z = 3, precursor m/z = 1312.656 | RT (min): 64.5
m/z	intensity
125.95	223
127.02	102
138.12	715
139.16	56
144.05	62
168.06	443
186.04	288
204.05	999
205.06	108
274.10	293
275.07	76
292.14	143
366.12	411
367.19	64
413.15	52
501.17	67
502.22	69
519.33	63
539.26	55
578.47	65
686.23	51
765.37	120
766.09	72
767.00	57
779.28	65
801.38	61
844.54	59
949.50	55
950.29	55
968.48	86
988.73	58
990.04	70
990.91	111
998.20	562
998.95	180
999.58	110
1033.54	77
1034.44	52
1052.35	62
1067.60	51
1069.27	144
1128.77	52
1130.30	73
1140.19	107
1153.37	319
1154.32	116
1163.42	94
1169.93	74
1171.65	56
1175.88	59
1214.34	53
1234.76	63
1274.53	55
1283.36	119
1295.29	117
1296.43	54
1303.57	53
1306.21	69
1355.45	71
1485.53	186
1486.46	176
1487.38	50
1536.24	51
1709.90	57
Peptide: GPYSNPYSTPYSGPYPAAAPPLSAPNYPTISRPLICR
Probability correct: 90%
Next best: nothing close
Matched intensity: 26%
Backbone bonds with an ion: 12 of 36
Source protein: Fibulin-5 (FBLN5, Q9UBX5)
Measured neutral mass: 3934.946 Da
Marked peaks: 578.47 [y10^2+], 765.37 [y13^2+], 998.20 [y18^2+], 1033.54 [y19^2+], 1069.27 [y20^2+], 1153.37 [y22^2+], 1234.76 [y23^2+], 1283.36 [y24^2+], 1355.45 [y26^2+], 1485.53 [y28^2+], 990.91 [y28^3+], 1140.19 [y32^3+], 519.33 [b5], 779.28 [b7], 501.17 [b5-H2O], 502.22 [b5-NH3]

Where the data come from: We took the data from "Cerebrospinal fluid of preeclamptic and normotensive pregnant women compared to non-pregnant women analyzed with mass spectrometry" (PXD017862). Origin (species): Homo sapiens. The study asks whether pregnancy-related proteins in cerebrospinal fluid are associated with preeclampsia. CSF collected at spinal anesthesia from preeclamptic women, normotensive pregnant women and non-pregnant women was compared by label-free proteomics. Sample conditions: material: cerebrospinal fluid. Cleaved with trypsin. MS/MS on Orbitrap Fusion Lumos, fragmentation by HCD. Fragments were measured at unit resolution, so match them within 0.5 m/z.